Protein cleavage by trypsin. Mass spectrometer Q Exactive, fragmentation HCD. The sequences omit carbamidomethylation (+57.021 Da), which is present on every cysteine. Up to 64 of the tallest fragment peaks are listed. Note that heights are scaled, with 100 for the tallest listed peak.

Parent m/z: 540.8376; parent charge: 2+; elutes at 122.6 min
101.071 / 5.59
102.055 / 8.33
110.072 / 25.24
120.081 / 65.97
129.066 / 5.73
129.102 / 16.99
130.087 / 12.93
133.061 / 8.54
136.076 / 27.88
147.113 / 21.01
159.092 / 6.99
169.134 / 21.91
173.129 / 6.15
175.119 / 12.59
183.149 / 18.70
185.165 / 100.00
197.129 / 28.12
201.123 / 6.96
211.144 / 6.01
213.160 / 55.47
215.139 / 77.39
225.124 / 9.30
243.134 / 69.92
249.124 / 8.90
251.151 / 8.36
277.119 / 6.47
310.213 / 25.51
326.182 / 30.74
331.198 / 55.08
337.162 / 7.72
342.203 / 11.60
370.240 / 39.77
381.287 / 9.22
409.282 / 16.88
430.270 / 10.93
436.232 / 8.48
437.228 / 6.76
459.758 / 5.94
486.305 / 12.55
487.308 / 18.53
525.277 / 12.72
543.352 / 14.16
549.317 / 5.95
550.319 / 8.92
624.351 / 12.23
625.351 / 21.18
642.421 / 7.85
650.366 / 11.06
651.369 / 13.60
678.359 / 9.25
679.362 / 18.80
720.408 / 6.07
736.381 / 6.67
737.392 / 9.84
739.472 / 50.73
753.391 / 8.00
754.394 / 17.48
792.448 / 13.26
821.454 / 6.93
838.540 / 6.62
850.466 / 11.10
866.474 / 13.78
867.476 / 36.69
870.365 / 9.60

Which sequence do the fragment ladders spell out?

At charge 2+, a precursor m/z of 540.8376 gives a neutral mass of 1079.661 Da.

We read the y series from the C-terminus, starting from water plus a proton (19.018):
y1 147.113: +128.095 = K
y3 331.198: +184.085 = a gap consistent with P + S
y4 430.270: +99.072 = V
y5 543.352: +113.082 = L/I
y6 642.421: +99.069 = V
y7 739.472: +97.051 = P
y8 838.540: +99.068 = V
Step from the last y ion to MH+: 242.13 = a gap consistent with E + L/I, or K + N

b ions, from the N-terminus, starting at a proton (1.007):
b2 243.134: +242.127 = a gap consistent with E + L/I, or K + N
b3 342.203: +99.069 = V

That gives (242.127 Da)VPVLV(184.085 Da)K; these steps do not settle the rest. Leu and Ile weigh the same, so both are written L.

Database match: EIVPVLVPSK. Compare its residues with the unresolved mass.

242.127 = EI (calculated 242.127)
184.085 = PS (calculated 184.085)
Calculated mass 1079.659 Da; observed 1079.661 Da.

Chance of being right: 99%
Explained peaks:
a(2) 215.139
b(2) 243.134
y(3) 331.198
y(7) 739.472
y(7)(2+) 370.240
IVP internal 310.213
y(1) 147.113
y(1)-18 129.102
IVPV internal 409.282
y(5) 543.352
y(1)-17 130.087
b(3) 342.203
y(4) 430.270
b(2)-18 225.124
a(1) 102.055
y(6) 642.421
y(8) 838.540